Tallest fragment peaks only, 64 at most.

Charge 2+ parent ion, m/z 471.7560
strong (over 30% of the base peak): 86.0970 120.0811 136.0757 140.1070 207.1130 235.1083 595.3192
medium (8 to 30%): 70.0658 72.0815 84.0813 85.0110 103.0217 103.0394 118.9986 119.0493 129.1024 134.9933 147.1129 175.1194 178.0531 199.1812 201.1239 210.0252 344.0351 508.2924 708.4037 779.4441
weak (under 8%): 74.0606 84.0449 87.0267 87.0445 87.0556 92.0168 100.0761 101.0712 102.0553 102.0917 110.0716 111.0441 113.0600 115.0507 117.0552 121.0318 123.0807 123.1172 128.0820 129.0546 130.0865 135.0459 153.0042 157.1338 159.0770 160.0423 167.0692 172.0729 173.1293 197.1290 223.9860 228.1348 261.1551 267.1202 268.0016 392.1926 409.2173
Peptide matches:
1. YAISVSFR	0.99
Mass error: +0.4 ppm
Explained intensity: 51%
Bonds covered: 6 of 7
Protein match: DNA-directed RNA polymerase I subunit RPA190 (RPA190, P10964)
Protein positions: 1573-1580
Observed mass: 941.497 Da
Stretches of unproven order: S6-F7
What each peak is: 72.0815 (immonium V) | 86.0970 (immonium L/I) | 120.0811 (immonium F) | 136.0757 (immonium Y) | 173.1293 (internal IS-CO) | 175.1194 (y1) | 201.1239 (internal IS) | 207.1130 (a2) | 235.1083 (b2) | 392.1926 (y3-NH3) | 409.2173 (y3) | 508.2924 (y4) | 595.3192 (y5) | 708.4037 (y6) | 779.4441 (y7)

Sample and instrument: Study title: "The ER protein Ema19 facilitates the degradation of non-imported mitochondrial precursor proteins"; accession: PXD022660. The study covers Chlamydomonas reinhardtii and Saccharomyces cerevisiae. Conditions of this sample: material: cell lysate; medium: full medium with 2% glucose; extract: GFP-Trap co-immunoprecipitation, on-bead tryptic digest. Protease used: trypsin. Analysis was carried out on Q Exactive HF. These are deconvoluted peaks, so an ion of higher charge, the precursor included, can appear at its 1+ m/z.